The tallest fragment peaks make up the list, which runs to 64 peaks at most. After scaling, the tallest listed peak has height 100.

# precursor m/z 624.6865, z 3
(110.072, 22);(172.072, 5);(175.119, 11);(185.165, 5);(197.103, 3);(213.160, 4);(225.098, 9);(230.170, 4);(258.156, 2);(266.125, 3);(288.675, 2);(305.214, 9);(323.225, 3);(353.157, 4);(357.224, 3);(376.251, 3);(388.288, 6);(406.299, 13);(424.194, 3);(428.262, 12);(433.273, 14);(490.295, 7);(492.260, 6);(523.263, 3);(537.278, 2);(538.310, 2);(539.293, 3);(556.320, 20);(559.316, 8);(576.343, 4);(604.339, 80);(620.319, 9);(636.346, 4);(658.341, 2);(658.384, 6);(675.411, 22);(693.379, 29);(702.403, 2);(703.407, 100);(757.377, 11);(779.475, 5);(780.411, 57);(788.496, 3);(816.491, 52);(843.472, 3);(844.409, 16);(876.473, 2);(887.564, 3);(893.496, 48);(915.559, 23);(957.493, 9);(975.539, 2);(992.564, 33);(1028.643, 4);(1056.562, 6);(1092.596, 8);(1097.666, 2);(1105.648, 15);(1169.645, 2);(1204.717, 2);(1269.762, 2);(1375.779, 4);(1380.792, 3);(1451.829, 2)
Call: [+304.2071]-QGNVLVISHQAVM[+15.9949]R (99%)
Modifications: a TMTpro tag on the N-terminus and oxidation on M13; Chemical formula: C74[13C]7H139N23[15N]2O23S; Calculated mass: 1871.0372 Da; Cleavages seen: 12 of 13; Neutral mass: 1871.038 Da; Residues the ladder does not order: V12-M13
Peak labels:
110.072: Imm-H
172.072: int(GN)
175.119: y1
185.165: int(VL-CO)
197.103: int(SH-CO)
213.160: int(VL)
225.098: int(SH)
258.156: y2-CH4SO
266.125: int(HQ)
305.214: whole tag
353.157: int(SHQ)
357.224: y3-CH4SO
424.194: int(SHQA)
428.262: y4-CH4SO
433.273: b1
490.295: b2
492.260: y4
556.320: y5-CH4SO
576.343: a3
604.339: b3
620.319: y5
675.411: a4
693.379: y6-CH4SO
703.407: b4
757.377: y6
780.411: y7-CH4SO
788.496: a5
816.491: b5
844.409: y7
887.564: a6
893.496: y8-CH4SO
915.559: b6
957.493: y8
992.564: y9-CH4SO
1028.643: b7
1056.562: y9
1097.666: b8-H2O
1105.648: y10-CH4SO
1169.645: y10
1204.717: y11-CH4SO
1375.779: y13-CH4SO
1380.792: b10
1451.829: b11

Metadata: The sample derives from Homo sapiens. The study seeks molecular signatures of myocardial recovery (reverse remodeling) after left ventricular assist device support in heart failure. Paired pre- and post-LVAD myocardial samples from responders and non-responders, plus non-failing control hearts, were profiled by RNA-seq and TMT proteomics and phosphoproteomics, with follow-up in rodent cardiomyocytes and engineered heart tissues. Proteins were digested with trypsin. The peptides were measured on Q Exactive HF-X. Where isotope peaks gave a fragment's charge, it was converted to its singly charged m/z.